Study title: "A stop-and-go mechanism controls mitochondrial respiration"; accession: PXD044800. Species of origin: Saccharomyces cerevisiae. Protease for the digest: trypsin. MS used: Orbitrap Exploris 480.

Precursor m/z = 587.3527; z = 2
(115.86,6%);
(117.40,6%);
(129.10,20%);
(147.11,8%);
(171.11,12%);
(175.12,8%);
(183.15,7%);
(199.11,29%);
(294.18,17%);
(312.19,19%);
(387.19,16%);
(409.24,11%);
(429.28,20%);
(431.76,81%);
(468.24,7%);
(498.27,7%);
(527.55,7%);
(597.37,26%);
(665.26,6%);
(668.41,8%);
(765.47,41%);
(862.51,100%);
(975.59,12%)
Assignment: TPLPPAPAPK[Carbamidomethyl]K, 0.75
Measured neutral mass: 1172.691 Da
Fragment annotation: y1 147.11; y3 429.28; y5 597.37; y6 668.41; y7 765.47; y8 862.51; y8 2+ 431.76; y9 975.59; b2 199.11; b3 312.19; b4 409.24; y1-H2O 129.10; b3-H2O 294.18; a2 171.11